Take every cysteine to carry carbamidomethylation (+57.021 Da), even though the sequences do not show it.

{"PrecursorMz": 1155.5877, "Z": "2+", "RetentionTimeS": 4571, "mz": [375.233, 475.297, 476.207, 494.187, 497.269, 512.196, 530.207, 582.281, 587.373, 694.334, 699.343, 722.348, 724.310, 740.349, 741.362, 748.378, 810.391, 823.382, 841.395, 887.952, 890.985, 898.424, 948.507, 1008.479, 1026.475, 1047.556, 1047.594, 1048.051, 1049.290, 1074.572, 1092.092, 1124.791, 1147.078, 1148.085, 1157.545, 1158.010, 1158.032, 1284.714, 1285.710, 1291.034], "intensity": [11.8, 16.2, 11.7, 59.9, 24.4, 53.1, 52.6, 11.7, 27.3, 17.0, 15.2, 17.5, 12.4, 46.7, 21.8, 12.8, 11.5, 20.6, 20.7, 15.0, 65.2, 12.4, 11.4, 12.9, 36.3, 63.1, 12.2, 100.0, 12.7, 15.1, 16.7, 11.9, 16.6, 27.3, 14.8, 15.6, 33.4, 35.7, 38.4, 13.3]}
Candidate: ESPTDPITGQPLTEEQLIDVK (0.90)
PTMs: none
Molecular formula: C100H164N24O38
Mass error: -1.3 ppm
Neutral mass: 2309.161 Da
Interpreted peaks: 512.196 b5-18; 530.207 b5; 587.373 y5; 722.348 b7-18; 740.349 b7; 823.382 b8-18; 841.395 b8; 890.985 y16^2; 898.424 b9; 948.507 y17^2; 1008.479 b10-18; 1026.475 b10; 1047.556 y19^2; 1048.051 y19^2+i; 1074.572 y9; 1147.078 p-17^2; 1284.714 y11; 1285.710 y11+i

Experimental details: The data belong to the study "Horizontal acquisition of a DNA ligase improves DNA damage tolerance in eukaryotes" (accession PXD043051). The biological material was derived from Adineta vaga. Sample conditions: material: whole animal soluble protein extract. Proteins were subjected to digestion with trypsin. Mass spectrometer used: timsTOF Pro.